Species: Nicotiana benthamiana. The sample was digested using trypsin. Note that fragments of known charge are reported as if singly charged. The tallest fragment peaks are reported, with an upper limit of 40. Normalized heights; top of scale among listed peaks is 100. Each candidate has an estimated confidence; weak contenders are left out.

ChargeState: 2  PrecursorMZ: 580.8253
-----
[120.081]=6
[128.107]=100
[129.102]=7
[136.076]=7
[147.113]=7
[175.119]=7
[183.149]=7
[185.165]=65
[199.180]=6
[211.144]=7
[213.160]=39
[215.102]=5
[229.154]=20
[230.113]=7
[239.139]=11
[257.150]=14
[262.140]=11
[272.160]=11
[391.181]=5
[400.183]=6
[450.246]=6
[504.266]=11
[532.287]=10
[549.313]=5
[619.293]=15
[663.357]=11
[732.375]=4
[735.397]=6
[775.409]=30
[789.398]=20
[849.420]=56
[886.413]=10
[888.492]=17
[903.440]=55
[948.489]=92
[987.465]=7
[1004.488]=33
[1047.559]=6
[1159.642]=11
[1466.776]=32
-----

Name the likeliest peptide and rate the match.
LVVDANVQFR
Confidence: 0.99

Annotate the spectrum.
175.12,y1
450.25,y3
549.31,y4
663.36,y5
849.42,y7
948.49,y8
1047.56,y9
213.16,b2
532.29,y4-NH3
185.17,a2
400.18,VDAN internal
120.08,immonium F